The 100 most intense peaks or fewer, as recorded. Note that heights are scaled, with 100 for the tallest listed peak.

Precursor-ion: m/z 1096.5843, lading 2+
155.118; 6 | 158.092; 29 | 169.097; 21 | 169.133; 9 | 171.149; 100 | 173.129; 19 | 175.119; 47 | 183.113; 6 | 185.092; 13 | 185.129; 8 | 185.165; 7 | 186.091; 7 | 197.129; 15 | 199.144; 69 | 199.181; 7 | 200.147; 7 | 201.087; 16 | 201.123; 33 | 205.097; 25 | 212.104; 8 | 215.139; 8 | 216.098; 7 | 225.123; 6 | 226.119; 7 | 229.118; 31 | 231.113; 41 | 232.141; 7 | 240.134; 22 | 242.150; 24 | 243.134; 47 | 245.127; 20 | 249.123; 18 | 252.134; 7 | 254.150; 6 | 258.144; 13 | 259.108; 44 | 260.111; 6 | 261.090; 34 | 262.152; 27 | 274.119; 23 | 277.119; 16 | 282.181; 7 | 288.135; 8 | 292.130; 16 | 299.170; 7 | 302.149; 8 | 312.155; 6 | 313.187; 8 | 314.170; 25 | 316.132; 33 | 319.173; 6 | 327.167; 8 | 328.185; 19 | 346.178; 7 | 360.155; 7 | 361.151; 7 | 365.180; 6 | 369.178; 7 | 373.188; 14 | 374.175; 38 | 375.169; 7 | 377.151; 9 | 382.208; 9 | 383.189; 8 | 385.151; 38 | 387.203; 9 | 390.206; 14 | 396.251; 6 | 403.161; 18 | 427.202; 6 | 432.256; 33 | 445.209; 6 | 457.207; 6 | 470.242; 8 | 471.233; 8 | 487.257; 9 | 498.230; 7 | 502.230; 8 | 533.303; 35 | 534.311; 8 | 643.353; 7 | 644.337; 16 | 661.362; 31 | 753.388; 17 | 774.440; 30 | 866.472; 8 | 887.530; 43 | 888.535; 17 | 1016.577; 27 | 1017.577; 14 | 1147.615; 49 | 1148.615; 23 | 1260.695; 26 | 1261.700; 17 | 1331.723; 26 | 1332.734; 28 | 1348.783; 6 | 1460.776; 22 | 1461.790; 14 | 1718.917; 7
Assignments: [(175.119, "y1"), (262.152, "y2"), (432.256, "y4"), (533.303, "y5"), (661.362, "y6"), (774.440, "y7"), (887.530, "y8"), (1016.577, "y9"), (1147.615, "y10"), (1260.695, "y11"), (1331.723, "y12"), (1460.776, "y13"), (199.144, "b2"), (328.185, "b3"), (158.092, "y1-NH3"), (245.127, "y2-NH3"), (643.353, "y6-H2O"), (644.337, "y6-NH3"), (171.149, "a2"), (240.134, "int GSL-H2O"), (258.144, "int GSL"), (274.119, "int FGS-H2O"), (292.130, "int FGS"), (314.170, "int LEA"), (374.175, "int LME"), (445.209, "int EALM"), (487.257, "int LMEL"), (200.147, "b2 13C"), (534.311, "y5 13C"), (888.535, "y8 13C"), (1017.577, "y9 13C"), (1148.615, "y10 13C"), (1261.700, "y11 13C"), (1332.734, "y12 13C"), (1461.790, "y13 13C")]
Match: VVEFGSLEALMELLQTGLSR
Confidence: 0.99
Chemical formula: C97H162N24O31S | Bonds covered: 14 of 19 | Source protein: Kinesin-like protein KIF12 (KIF12, Q96FN5) | Location: 195-214 | Protein's organism: Homo sapiens | Observed mass: 2191.154 Da | Stretches of unproven order: F4-L7, G17-L18

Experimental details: The sample material stems from Homo sapiens. The study asks whether protein cargo in exosomes stays ubiquitylated, by profiling the proteome and ubiquitylation sites of human urinary exosomes. Exosome proteins were fractionated and analysed as a total proteome. Ubiquitin-remnant peptides were enriched by immunoprecipitation to map ubiquitylation sites and linkage types. Experimental condition: material: urinary exosomes. The peptides result from digestion with trypsin. Ion dissociation was performed by HCD.